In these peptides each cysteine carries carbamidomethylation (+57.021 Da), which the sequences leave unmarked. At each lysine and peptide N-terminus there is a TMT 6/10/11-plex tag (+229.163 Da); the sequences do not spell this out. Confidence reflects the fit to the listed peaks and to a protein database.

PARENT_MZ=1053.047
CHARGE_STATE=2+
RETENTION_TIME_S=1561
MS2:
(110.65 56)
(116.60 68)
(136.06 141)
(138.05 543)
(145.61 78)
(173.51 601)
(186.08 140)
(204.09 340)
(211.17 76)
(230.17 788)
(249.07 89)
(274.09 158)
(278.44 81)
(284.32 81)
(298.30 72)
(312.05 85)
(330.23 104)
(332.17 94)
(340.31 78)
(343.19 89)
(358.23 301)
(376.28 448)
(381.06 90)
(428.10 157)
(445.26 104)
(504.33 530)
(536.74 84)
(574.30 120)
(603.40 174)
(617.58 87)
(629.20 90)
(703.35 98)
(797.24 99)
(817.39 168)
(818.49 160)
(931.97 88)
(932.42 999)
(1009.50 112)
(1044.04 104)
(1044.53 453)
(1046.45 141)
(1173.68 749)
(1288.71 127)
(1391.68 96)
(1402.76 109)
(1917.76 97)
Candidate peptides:
#1 QSEENN[Deamidated]NLQSQVQK	near certain, 99%
Modifications: deamidation on N6 | Theoretical neutral mass: 2104.0802 Da | Bonds covered: 11 of 13 | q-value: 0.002
Fragment assignments:
mz,ion
230.17,whole tag
330.23,a1+
358.23,b1+
376.28,y1+
445.26,b2+
504.33,y2+
574.30,b3+
603.40,y3+
703.35,b4+
817.39,b5+
818.49,y5+
932.42,b6+
1044.04,precursor-H2O++
1044.53,precursor-NH3++
1046.45,b7+
1173.68,y8+
1288.71,y9+
1402.76,y10+

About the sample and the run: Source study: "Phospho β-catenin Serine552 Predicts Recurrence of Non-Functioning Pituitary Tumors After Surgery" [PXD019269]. The sample was taken from Homo sapiens. Sample conditions: material: pituitary tumour tissue; clinical group: non-functioning pituitary tumour; extract: TiO2 phosphopeptide enrichment; tmt channels: non-invasive/non-recurrent (126), invasive (127, 129), recurrent (130); fraction: bRPLC fraction 10. Digestion: trypsin. The peptide ions were fragmented by HCD; the mass spectrometer was LTQ Orbitrap.